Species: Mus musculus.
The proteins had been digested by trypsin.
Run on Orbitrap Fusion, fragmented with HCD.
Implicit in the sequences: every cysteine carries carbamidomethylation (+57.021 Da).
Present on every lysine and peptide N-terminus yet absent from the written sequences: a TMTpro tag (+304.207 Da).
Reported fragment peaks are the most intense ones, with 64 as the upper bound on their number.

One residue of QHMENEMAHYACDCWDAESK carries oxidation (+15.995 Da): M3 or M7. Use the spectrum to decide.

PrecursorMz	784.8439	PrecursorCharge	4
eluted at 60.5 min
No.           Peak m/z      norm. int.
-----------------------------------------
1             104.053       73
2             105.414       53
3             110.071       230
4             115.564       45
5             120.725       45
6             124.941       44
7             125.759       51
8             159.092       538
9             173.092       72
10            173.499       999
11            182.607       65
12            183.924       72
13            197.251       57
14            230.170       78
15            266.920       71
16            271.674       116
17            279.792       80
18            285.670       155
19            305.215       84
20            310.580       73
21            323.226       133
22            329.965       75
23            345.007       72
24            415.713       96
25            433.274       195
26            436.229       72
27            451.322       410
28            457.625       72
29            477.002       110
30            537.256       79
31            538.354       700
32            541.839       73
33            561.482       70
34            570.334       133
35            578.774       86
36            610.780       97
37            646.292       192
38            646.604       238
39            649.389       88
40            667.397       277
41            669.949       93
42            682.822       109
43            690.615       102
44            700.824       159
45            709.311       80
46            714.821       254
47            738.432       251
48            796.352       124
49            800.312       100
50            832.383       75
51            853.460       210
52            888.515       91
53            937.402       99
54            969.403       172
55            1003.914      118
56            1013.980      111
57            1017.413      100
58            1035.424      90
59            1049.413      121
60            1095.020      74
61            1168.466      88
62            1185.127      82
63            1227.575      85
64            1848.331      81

What is seen for b4++ at 415.713 and b6++ at 537.256 fits M7 and does not fit M3. The modified site is M7, giving QHMENEM[Oxidation]AHYACDCWDAESK.

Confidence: 98%
Ion assignments:
Imm-M 104.05
Imm-H 110.07
Imm-W 159.09
b2++ 285.67
whole tag 305.22
b4++ 415.71
b1 433.27
y1 451.32
b6++ 537.26
y2 538.35
b2 570.33
b7++ 610.78
b8++ 646.29
b13+++ 646.60
y3-H2O 649.39
y3 667.40
b9++ 714.82
y4 738.43
b10++ 796.35
b16+++ 800.31
y5 853.46
b13++ 969.40
b14++ 1049.41
b8-CH4SO 1227.58